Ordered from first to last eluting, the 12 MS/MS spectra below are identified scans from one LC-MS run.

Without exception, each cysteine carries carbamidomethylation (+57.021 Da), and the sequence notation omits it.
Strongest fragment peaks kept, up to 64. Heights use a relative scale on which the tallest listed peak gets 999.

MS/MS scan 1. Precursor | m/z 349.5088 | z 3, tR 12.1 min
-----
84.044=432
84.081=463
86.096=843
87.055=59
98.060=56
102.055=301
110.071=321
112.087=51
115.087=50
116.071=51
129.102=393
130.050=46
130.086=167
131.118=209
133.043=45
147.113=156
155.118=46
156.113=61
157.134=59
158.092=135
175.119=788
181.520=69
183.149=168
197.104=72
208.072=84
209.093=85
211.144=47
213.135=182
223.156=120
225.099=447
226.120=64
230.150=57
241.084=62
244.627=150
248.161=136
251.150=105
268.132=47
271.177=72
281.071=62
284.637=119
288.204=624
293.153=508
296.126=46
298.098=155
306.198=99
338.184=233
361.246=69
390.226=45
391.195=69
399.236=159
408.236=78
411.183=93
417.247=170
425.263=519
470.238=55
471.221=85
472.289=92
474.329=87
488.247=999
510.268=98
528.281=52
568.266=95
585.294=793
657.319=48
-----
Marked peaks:
  175.12 y1 +R
  288.20 y2 +L
  417.25 y3 +E
  158.09 y1-NH3
  271.18 y2-NH3
  399.24 y3-H2O
  528.28 y4-H2O
  657.32 y5-H2O
  226.12 b2-NH3
  87.06 a1
  84.04 Imm-E-H2O
  84.08 Imm-K-NH3
  86.10 Imm-L/I
  102.06 Imm-E
  112.09 Imm-R-NH3
Likeliest peptide: NKEEEELR 90%
Mass error: +0.5 ppm | Intensity explained: 35% | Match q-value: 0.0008

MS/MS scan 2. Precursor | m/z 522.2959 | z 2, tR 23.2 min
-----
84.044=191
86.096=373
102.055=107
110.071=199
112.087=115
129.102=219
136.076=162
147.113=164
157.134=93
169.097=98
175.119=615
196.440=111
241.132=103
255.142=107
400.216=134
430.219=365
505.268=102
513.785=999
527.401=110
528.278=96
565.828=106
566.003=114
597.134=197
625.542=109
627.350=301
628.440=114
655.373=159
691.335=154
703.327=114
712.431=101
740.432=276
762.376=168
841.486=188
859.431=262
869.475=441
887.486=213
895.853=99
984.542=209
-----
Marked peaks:
  175.12 y1 +R
  887.49 y7
  528.28 b4
  627.35 b5 +V
  740.43 b6 +L
  869.48 b7 +E
  400.22 y3-NH3
  841.49 a7
  513.79 p-NH3^2
  84.04 Imm-E-H2O
  86.10 Imm-L/I
  102.06 Imm-E
  112.09 Imm-R-NH3
Likeliest peptide: REELVLER 95%
Mass error: +0.1 ppm | Intensity explained: 52% | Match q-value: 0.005

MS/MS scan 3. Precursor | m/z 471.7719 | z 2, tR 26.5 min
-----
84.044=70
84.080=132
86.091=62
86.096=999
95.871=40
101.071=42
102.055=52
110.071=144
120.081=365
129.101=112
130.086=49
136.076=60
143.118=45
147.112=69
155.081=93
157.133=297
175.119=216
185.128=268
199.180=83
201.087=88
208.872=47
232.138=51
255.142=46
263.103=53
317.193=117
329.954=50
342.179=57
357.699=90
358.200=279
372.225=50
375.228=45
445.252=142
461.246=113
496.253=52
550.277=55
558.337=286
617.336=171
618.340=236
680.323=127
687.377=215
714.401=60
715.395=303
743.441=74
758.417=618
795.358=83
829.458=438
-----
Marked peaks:
  175.12 y1 +R
  317.19 y3 +AA
  445.25 y4 +Q
  558.34 y5 +L
  687.38 y6 +E
  758.42 y7 +A
  829.46 y8 +A
  185.13 b2 +LA
  157.13 a2
  201.09 int. AE
  84.04 Imm-E-H2O
  86.10 Imm-L/I
  101.07 Imm-Q
  102.06 Imm-E
Likeliest peptide: LAAELQAAR 99%
Mass error: -0.2 ppm | Intensity explained: 54% | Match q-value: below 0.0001

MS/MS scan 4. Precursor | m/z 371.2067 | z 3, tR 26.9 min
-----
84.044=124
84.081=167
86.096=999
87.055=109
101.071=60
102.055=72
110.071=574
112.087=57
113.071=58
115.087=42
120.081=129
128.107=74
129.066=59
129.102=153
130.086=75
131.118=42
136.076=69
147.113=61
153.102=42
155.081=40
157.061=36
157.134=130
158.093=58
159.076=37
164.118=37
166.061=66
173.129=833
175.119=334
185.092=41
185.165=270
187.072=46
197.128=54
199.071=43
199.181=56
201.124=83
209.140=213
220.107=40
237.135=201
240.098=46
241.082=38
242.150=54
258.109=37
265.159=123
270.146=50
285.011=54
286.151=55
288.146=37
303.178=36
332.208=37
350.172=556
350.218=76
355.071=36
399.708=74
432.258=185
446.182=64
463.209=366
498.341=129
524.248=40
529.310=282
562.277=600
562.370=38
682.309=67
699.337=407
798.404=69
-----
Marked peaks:
  175.12 y1 +R
  303.18 y2 +Q
  463.21 y3 +C
  562.28 y4 +V
  699.34 y5 +H
  350.17 y5^2
  798.40 y6 +V
  399.71 y6^2
  201.12 b2 +SL
  158.09 y1-NH3
  286.15 y2-NH3
  446.18 y3-NH3
  682.31 y5-NH3
  173.13 a2
  209.14 int. VH-CO
  237.14 int. VH
  350.22 int. LVH
  84.04 Imm-Q-NH3
  86.10 Imm-L/I
  101.07 Imm-Q
  110.07 Imm-H
  112.09 Imm-R-NH3
Likeliest peptide: SLLVHVCQR 99%
Mass error: +1.3 ppm | Intensity explained: 65% | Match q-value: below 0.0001

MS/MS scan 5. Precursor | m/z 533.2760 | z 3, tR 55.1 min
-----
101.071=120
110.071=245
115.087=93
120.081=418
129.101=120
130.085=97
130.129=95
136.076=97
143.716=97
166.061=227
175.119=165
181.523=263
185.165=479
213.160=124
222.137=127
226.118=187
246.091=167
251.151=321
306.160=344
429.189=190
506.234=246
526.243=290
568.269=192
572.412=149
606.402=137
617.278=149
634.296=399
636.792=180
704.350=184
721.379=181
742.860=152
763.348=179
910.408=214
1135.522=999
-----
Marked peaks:
  175.12 y1 +R
  306.16 y2 +M
  506.23 y4 +AE
  634.30 y5 +Q
  763.35 y6 +E
  910.41 y7 +F
  1135.52 y9 +PQ
  568.27 y9^2
  636.79 y10^2 +H
  742.86 y12^2 +VI
  213.16 b2 +LV
  617.28 y5-NH3
  185.17 a2
  226.12 int. PQ
  251.15 int. IH
  101.07 Imm-Q
  110.07 Imm-H
  120.08 Imm-F
Likeliest peptide: LVIHPQFEQAEMR 99%
Mass error: -1.3 ppm | Intensity explained: 67% | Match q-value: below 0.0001

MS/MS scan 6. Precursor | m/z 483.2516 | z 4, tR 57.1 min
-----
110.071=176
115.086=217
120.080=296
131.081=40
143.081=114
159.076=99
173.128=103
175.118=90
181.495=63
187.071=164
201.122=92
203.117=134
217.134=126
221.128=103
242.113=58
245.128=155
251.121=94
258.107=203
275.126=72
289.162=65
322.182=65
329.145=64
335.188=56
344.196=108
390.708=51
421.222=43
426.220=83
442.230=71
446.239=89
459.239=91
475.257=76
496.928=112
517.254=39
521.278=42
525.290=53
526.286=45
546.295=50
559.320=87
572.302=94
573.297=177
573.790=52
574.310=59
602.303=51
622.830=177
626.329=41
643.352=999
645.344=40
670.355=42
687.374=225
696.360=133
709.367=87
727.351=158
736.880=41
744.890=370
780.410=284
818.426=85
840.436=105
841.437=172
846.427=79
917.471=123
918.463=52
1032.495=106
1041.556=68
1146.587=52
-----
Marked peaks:
  175.12 y1 +R
  475.26 y4 +AQT
  546.30 y5 +A
  643.35 y6 +P
  322.18 y6^2
  780.41 y7 +H
  390.71 y7^2
  917.47 y8 +H
  459.24 y8^2
  1032.50 y9 +D
  573.30 y10^2 +L
  622.83 y11^2 +V
  696.36 y12^2 +F
  744.89 y13^2 +P
  496.93 y13^3
  143.08 b2 +AA
  258.11 b3 +D
  329.15 b4 +A
  442.23 b5 +L
  626.33 y6-NH3
  521.28 b6-H2O
  115.09 a2
  159.08 int. AD-CO
  187.07 int. AD
  217.13 int. PF-CO
  245.13 int. PF
  275.13 int. HH
  344.20 int. PFV
  709.37 int. PFVLDH
  110.07 Imm-H
  120.08 Imm-F
Likeliest peptide: AADALPFVLDHHPAAQTR 90%
Mass error: -4.3 ppm | Intensity explained: 65% | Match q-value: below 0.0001

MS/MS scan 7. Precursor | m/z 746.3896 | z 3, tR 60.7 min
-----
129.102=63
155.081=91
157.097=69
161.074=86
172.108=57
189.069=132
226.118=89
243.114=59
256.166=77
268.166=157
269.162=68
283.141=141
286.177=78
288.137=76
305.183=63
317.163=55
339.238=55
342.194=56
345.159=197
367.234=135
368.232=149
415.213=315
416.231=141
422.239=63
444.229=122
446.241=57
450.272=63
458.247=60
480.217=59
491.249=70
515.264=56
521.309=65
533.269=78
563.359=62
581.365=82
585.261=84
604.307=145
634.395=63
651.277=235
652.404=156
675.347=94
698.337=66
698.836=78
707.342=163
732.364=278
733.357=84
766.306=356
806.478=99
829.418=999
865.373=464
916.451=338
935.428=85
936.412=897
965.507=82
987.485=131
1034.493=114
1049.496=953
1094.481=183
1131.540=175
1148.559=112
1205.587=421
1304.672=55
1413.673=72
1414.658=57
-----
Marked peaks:
  446.24 y4
  533.27 y5 +S
  604.31 y6 +A
  675.35 y7 +A
  732.36 y8 +G
  829.42 y9 +P
  415.21 y9^2
  916.45 y10 +S
  987.49 y11 +A
  1131.54 y13 +GS
  1413.67 y16 +PGQ
  707.34 y16^2
  515.26 y5-H2O
  698.34 y16-H2O^2
  155.08 b2-H2O
  422.24 b5-H2O
  521.31 b6-H2O
  806.48 b9-H2O
  226.12 int. APG
  268.17 int. PGL
  283.14 int. PGQ
  286.18 int. TLA
  367.23 int. PGLV
  581.37 int. PGLVTL
  698.84 y16-H2O^2 isotope
Likeliest peptide: TAPGLVTLAPGQGSASPGAASSSPR 85%
Mass error: +1.0 ppm | Intensity explained: 39% | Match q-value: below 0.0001
Probably mixed in: GMVGVLAVDCGESAK (2+, m/z 746.86): b2 189.07, b3 288.14, y3 305.18, b4 345.16, b5 444.23, y5 491.25, y6 651.28, y7 766.31, y8 865.37, y9 936.41, y10 1049.50, y11 1148.56, y12 1205.59

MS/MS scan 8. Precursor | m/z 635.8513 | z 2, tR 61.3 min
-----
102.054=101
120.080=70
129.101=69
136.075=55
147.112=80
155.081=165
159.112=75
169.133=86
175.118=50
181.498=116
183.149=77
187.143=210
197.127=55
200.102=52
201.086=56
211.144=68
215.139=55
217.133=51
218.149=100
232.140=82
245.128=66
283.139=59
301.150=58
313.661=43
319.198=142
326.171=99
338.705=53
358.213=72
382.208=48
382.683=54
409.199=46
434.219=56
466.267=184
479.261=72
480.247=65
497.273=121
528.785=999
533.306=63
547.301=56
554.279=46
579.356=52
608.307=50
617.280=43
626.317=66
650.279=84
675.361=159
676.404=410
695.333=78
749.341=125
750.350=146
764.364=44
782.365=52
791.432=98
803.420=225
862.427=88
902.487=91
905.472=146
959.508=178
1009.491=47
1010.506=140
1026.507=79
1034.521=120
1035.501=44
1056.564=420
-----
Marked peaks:
  175.12 y1 +R
  434.22 y3 +CV
  547.30 y4 +L
  675.36 y5 +Q
  803.42 y6 +Q
  902.49 y7 +V
  959.51 y8 +G
  1056.56 y9 +P
  528.79 y9^2
  215.14 b2 +TL
  197.13 b2-H2O
  187.14 a2
  382.21 int. PGVQ
Likeliest peptide: TLPGVQQLCVR 99%
Mass error: +1.3 ppm | Intensity explained: 37% | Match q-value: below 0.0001
Probably mixed in: QATPVESSAENDPIFTAK (3+, m/z 635.65): y1 147.11, b2 200.10, y2 218.15, b3 301.15, y3 319.20, y4 466.27, b5 497.27, b6 626.32, y6 676.40, y7 791.43, y8 905.47, y9 1034.52

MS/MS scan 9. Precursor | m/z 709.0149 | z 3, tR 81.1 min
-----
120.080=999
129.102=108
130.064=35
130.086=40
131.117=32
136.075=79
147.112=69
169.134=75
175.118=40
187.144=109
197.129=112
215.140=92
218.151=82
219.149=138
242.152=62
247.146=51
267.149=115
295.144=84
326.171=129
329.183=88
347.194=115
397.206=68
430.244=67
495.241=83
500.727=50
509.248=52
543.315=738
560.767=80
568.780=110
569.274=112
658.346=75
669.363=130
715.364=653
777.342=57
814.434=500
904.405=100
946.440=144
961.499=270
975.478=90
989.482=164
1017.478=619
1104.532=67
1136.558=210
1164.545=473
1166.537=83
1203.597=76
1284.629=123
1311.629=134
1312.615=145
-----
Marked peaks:
  147.11 y1 +K
  218.15 y2 +A
  347.19 y3 +E
  543.32 y5 +PV
  658.35 y6 +D
  715.36 y7 +G
  814.43 y8 +V
  961.50 y9 +F
  242.15 b2 +LQ
  946.44 b8
  1017.48 b9 +A
  509.25 b9^2
  1164.55 b10 +F
  1311.63 b11 +F
  129.10 y1-H2O
  130.09 y1-NH3
  329.18 y3-H2O
  500.73 b9-NH3^2
  989.48 a9
  1136.56 a10
  169.13 int. PV-CO
  197.13 int. PV
  219.15 int. FV-CO
  247.15 int. FV
  267.15 int. FF-CO
  295.14 int. FF
  326.17 int. PVE
  120.08 Imm-F
Likeliest peptide: LQNDRDFGAFFVGDPVEAK 99%
Mass error: -2.2 ppm | Intensity explained: 78% | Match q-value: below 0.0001

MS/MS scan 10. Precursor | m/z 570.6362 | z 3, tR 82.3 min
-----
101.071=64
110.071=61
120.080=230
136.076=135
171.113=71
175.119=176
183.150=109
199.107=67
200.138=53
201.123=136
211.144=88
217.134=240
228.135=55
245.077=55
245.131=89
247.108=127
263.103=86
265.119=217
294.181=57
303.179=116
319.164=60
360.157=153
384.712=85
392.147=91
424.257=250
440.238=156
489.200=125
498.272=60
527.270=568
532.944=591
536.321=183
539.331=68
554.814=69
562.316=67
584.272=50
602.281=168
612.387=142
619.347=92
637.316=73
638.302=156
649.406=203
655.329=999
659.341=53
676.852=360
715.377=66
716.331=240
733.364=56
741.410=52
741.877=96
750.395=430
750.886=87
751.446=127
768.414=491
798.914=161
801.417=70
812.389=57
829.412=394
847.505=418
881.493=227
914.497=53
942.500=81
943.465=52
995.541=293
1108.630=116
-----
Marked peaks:
  175.12 y1 +R
  303.18 y2 +Q
  440.24 y3 +H
  527.27 y4 +S
  655.33 y5 +Q
  768.41 y6 +L
  384.71 y6^2
  881.49 y7 +L
  995.54 y8 +N
  498.27 y8^2
  1108.63 y9 +L
  554.81 y9^2
  619.35 y10^2 +E
  676.85 y11^2 +D
  750.40 y12^2 +F
  798.91 y13^2 +P
  532.94 y13^3
  211.14 b2 +LP
  602.28 b5 +FDE
  715.38 b6 +L
  829.41 b7 +N
  942.50 b8 +L
  637.32 y5-H2O
  638.30 y5-NH3
  319.16 y5-H2O^2
  741.88 y12-NH3^2
  584.27 b5-H2O
  812.39 b7-NH3
  183.15 a2
  801.42 a7
  914.50 a8
  200.14 int. LN-CO
  217.13 int. PF-CO
  228.14 int. LN
  245.08 int. DE
  245.13 int. PF
  263.10 int. FD
  360.16 int. PFD
  392.15 int. FDE
  489.20 int. PFDE
  716.33 int. PFDELN
  101.07 Imm-Q
  110.07 Imm-H
  120.08 Imm-F
Likeliest peptide: LPFDELNLLQSHQR 99%
Mass error: -1.7 ppm | Intensity explained: 76% | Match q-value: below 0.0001

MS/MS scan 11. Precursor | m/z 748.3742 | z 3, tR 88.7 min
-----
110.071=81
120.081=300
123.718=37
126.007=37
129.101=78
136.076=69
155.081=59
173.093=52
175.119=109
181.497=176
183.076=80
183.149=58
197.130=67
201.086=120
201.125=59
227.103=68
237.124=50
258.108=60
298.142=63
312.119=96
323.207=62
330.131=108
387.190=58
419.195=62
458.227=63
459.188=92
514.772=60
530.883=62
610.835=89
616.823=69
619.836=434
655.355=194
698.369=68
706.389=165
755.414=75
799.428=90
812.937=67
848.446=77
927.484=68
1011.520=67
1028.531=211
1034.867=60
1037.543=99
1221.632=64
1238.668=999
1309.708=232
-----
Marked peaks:
  175.12 y1 +R
  698.37 y5
  799.43 y6 +T
  927.48 y7 +Q
  1028.53 y8 +T
  514.77 y8^2
  1238.67 y10 +PL
  619.84 y10^2
  1309.71 y11 +A
  655.36 y11^2
  755.41 y13^2 +SL
  812.94 y14^2 +D
  848.45 y15^2 +A
  201.09 b2 +EA
  330.13 b3 +E
  1221.63 y10-NH3
  610.84 y10-H2O^2
  183.08 b2-H2O
  312.12 b3-H2O
  459.19 b4-H2O
  173.09 a2
  201.13 int. SL
  258.11 int. AAD
  387.19 int. ADSL
  419.20 int. AEFA
  110.07 Imm-H
  120.08 Imm-F
Likeliest peptide: EAEFAADSLAPLTQTHSWLR 99%
Mass error: -0.5 ppm | Intensity explained: 74% | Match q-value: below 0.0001

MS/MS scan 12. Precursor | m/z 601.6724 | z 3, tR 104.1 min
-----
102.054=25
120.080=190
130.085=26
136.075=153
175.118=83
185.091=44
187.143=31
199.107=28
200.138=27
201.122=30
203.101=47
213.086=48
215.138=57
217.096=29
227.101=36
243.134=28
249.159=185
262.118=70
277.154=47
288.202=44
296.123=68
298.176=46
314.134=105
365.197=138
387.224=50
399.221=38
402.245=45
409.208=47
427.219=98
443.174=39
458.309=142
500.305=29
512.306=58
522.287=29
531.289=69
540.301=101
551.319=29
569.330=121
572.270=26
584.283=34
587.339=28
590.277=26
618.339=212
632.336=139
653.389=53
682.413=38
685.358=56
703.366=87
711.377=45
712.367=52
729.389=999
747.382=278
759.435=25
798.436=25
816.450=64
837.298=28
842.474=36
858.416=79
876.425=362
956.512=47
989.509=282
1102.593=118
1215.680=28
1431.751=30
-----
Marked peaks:
  175.12 y1 +R
  402.25 y3 +VQ
  531.29 y4 +E
  632.34 y5 +T
  729.39 y6 +P
  365.20 y6^2
  842.47 y7 +I
  956.51 y8 +N
  203.10 b2 +TT
  387.22 b4 +LA
  500.31 b5 +L
  587.34 b6 +S
  711.38 y6-H2O
  712.37 y6-NH3
  185.09 b2-H2O
  298.18 b3-H2O
  569.33 b6-H2O
  682.41 b7-H2O
  427.22 int. PTEV
  102.05 Imm-E
  120.08 Imm-F
Likeliest peptide: TTLALSIFNIPTEVQR 99%
Mass error: +0.9 ppm | Intensity explained: 42% | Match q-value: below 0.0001

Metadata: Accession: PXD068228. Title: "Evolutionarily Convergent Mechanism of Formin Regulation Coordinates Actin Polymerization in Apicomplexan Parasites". The sample derives from Toxoplasma gondii ME49. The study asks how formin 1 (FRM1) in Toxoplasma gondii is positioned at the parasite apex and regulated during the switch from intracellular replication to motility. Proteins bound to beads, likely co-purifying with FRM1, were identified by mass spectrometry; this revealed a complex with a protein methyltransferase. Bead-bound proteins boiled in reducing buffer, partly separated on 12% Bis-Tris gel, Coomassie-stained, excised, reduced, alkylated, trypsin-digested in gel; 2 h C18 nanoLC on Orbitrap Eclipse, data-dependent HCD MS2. Conditions of this sample: strain: ME49; extract: in-gel tryptic digest. The digestion used trypsin. The mass spectrometer used for acquisition was Orbitrap Eclipse.